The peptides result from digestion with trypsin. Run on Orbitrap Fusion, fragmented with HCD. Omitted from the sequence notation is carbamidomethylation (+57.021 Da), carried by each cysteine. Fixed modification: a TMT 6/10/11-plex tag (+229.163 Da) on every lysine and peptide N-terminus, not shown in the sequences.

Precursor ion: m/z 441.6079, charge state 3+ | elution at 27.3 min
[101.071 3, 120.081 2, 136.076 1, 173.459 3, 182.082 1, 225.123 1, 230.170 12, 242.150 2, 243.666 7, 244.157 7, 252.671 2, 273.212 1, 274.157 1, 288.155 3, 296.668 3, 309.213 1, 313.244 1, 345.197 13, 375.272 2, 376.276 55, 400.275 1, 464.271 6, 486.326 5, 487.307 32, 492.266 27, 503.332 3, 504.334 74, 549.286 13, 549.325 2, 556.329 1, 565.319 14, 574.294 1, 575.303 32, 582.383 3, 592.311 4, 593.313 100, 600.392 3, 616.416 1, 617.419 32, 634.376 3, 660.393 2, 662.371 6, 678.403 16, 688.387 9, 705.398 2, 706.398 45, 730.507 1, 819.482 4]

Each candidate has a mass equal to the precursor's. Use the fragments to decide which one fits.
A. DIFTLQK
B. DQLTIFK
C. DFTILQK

C = DFTILQK. How many b and y ions match? 8 for A, 2 for B and 11 for C.

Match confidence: high, 99%
Marked peaks:
mz,ion
376.28,y1
504.33,y2
252.67,y2 2+
617.42,y3
309.21,y3 2+
730.51,y4
345.20,b1
492.27,b2
593.31,b3
706.40,b4
819.48,b5
486.33,y2-H2O
487.31,y2-NH3
244.16,y2-NH3 2+
600.39,y3-NH3
575.30,b3-H2O
688.39,b4-H2O
464.27,a2
565.32,a3
678.40,a4
242.15,LQ internal
101.07,immonium Q
120.08,immonium F
230.17,tag ion